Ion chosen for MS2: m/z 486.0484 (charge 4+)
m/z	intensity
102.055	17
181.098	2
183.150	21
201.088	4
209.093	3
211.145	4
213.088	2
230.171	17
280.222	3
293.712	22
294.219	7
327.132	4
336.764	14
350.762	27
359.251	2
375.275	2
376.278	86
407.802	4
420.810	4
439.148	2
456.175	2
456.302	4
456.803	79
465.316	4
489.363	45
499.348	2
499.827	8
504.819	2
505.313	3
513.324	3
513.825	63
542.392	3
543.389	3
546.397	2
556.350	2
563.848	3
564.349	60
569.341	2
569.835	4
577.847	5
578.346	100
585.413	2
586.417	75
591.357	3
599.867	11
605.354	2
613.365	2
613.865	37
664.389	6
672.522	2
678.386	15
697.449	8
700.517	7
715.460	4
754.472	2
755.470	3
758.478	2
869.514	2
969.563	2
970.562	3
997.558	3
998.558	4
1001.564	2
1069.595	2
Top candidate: [+229.1629]-K[+229.1629]IPDNEAEPIK[+229.1629]
Est. probability: 99%
Modified residues: a TMT 6/10/11-plex tag on the N-terminus, a TMT 6/10/11-plex tag on K1 and a TMT 6/10/11-plex tag on K11; Molecular formula: C79[13C]12H152N17[15N]3O25; Calculated monoisotopic mass: 1940.1551 Da; Precursor mass error: +4.8 ppm; Explained intensity: 78%; Bond coverage: 9 of 10; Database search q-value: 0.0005; Protein's organism: Desulfitobacterium hafniense; Measured neutral mass: 1940.164 Da; Peptide ends: one end was not made by the enzyme
What each peak is: {"102.06": "imm. E", "183.15": "internal IP-CO", "201.09": "internal EA", "211.15": "internal IP", "213.09": "internal PD", "230.17": "intact tag", "293.71": "y3++", "294.22": "b1++", "327.13": "internal PDN", "350.76": "b2++", "359.25": "y1-NH3", "376.28": "y1", "456.18": "internal PDNE", "456.80": "b4++", "489.36": "y2", "504.82": "b5-H2O++", "505.31": "b5-NH3++", "513.83": "b5++", "569.34": "b6-H2O++", "569.84": "b6-NH3++", "578.35": "b6++", "586.42": "y3", "605.35": "b7-NH3++", "613.87": "b7++", "672.52": "a2", "678.39": "b8++", "697.45": "y4-H2O", "700.52": "b2", "715.46": "y4"}

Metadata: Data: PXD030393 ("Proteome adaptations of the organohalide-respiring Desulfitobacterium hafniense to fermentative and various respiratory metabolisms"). The material is from Desulfitobacterium hafniense DCB-2. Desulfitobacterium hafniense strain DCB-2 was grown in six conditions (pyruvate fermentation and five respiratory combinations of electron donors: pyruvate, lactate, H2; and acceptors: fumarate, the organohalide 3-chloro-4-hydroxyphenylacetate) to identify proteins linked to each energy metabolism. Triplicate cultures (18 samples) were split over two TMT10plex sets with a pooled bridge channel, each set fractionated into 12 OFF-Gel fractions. Enzymatic digestion was performed using trypsin. MS2 spectra: HCD, acquired on Orbitrap Fusion Lumos.